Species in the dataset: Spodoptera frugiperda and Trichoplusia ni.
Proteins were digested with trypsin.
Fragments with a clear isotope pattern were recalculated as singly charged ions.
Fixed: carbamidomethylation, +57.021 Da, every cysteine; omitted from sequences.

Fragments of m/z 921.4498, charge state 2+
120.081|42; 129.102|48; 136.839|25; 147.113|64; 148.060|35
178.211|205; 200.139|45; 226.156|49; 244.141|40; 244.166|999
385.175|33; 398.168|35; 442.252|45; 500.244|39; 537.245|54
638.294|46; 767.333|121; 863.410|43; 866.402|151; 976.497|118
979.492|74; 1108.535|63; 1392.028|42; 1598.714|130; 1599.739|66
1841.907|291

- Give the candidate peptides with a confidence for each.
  {"NLGDHTEVIELDFDPK": "confident, 99%"}

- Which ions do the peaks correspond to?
  Imm-F at 120.081, y1-H2O at 129.102, y1 at 147.113, a2 at 200.139, y2-H2O at 226.156, y2 at 244.166, b5 at 537.245, b6 at 638.294, b7 at 767.333, y7 at 863.410, b8 at 866.402, y8 at 976.497, b9 at 979.492, b10 at 1108.535, b14 at 1598.714

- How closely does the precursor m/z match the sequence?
  That is an error of +0.4 ppm, since the calculated m/z is 921.4494.

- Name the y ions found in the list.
  y1, y2, y7 and y8.

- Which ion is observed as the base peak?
  m/z 244.166 is identified as y2, representing the last 2 residues (PK), charge 1+.

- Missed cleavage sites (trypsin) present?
  None.